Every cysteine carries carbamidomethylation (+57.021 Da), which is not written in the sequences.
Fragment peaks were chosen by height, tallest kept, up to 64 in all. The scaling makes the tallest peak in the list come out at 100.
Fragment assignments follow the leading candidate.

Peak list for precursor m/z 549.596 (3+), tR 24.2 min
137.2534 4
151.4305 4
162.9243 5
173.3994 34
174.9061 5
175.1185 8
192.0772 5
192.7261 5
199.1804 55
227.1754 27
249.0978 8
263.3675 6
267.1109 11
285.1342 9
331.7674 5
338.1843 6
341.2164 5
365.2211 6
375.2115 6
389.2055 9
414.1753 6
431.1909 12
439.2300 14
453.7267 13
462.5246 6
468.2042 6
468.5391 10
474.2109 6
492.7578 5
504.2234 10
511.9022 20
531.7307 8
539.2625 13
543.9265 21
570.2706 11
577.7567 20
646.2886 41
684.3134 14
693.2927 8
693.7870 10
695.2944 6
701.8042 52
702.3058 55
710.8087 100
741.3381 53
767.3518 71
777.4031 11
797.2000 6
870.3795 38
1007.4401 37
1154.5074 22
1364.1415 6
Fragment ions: 175.1185 (y(1) +R) | 338.1843 (y(2) +Y) | 439.2300 (y(3) +T) | 570.2706 (y(4) +M) | 684.3134 (y(5) +N) | 741.3381 (y(6) +G) | 870.3795 (y(7) +E) | 1007.4401 (y(8) +H) | 504.2234 (y(8)^2) | 1154.5074 (y(9) +F) | 577.7567 (y(9)^2) | 646.2886 (y(10)^2 +H) | 431.1909 (y(10)^3) | 710.8087 (y(11)^2 +E) | 474.2109 (y(11)^3) | 767.3518 (y(12)^2 +L) | 511.9022 (y(12)^3) | 227.1754 (b(2) +LL) | 777.4031 (b(6)) | 389.2055 (b(6)^2) | 453.7267 (b(7)^2 +E) | 539.2625 (b(9)^2 +GN) | 701.8042 (y(11)-H2O^2) | 199.1804 (a(2)) | 543.9265 (precursor-NH3^3) | 249.0978 (int. EH-H2O) | 267.1109 (int. EH) | 285.1342 (int. HF) | 414.1753 (int. EHF) | 702.3058 (y(11)-H2O^2 13C)
Candidates, best first:
  LLEHFHEGNMTYR (99%)
Elemental formula: C73H107N21O21S
Calculated monoisotopic mass: 1645.7671 Da
Intensity explained: 83%
Backbone bonds with an ion: 12 of 12
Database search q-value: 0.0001
Neutral mass: 1645.766 Da
Order not fixed by the main ion series: none

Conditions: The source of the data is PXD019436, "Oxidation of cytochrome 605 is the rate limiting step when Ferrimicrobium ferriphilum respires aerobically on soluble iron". The sample was obtained from Ferrimicrobium acidiphilum DSM 19497. Sample conditions: run type: fraction series; strain: DSM 19497; material: cells; fraction: basic reverse phase fraction 11. Proteolysis: trypsin. Instrument used: Orbitrap Fusion. Fragmentation used: HCD.